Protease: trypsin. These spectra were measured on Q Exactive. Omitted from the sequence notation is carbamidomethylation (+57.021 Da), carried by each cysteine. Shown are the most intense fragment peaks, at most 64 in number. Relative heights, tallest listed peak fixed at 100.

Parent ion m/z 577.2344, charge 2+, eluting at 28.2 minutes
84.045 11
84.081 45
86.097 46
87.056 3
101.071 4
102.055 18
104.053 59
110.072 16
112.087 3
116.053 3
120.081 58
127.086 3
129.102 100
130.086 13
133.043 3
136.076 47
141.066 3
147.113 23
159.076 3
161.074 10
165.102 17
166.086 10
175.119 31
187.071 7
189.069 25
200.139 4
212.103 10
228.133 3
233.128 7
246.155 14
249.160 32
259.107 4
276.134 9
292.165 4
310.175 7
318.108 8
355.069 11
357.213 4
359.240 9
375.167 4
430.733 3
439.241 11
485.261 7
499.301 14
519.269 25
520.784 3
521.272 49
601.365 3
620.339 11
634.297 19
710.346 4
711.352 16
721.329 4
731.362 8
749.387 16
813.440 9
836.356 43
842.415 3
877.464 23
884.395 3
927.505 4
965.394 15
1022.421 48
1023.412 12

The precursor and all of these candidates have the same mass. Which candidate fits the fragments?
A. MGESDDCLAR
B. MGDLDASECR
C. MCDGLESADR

It is A, MGESDDCLAR. How many b and y ions does each candidate match? 11 for A, 4 for B and 2 for C.

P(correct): 99%
What each peak is:
| m/z | ion |
|---|---|
| 84.045 | imm(E-H2O) |
| 86.097 | imm(L/I) |
| 102.055 | imm(E) |
| 104.053 | imm(M) |
| 112.087 | imm(R-NH3) |
| 133.043 | imm(C(cam)) |
| 161.074 | a2 |
| 175.119 | y1 |
| 189.069 | b2 |
| 246.155 | y2 |
| 318.108 | b3 |
| 359.240 | y3 |
| 375.167 | y6++ |
| 519.269 | y4 |
| 634.297 | y5 |
| 836.356 | y7 |
| 965.394 | y8 |
| 1022.421 | y9 |